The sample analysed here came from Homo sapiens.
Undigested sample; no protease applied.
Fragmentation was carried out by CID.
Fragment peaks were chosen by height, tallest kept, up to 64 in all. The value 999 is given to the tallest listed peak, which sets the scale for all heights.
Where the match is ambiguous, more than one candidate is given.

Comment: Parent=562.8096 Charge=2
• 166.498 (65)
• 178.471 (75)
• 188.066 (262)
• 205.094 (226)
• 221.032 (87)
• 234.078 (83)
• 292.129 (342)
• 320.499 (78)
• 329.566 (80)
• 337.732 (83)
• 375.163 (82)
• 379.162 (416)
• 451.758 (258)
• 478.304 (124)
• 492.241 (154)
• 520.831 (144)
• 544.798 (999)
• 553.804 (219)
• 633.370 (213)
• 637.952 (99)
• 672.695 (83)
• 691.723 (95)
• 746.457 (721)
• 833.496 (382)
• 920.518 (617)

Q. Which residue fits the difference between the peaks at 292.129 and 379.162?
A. The residue matching the gap of 87.033 is serine (S), residue mass 87.032.

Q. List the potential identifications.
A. RVYTLLSSW - very strong

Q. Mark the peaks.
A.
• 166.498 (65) none
• 178.471 (75) none
• 188.066 (262) none
• 205.094 (226) y1+
• 221.032 (87) none
• 234.078 (83) none
• 292.129 (342) y2+
• 320.499 (78) none
• 329.566 (80) none
• 337.732 (83) none
• 375.163 (82) none
• 379.162 (416) y3+
• 451.758 (258) b8-H2O++
• 478.304 (124) none
• 492.241 (154) y4+
• 520.831 (144) none
• 544.798 (999) none
• 553.804 (219) prec-H2O++
• 633.370 (213) b5+
• 637.952 (99) none
• 672.695 (83) none
• 691.723 (95) none
• 746.457 (721) b6+
• 833.496 (382) b7+
• 920.518 (617) b8+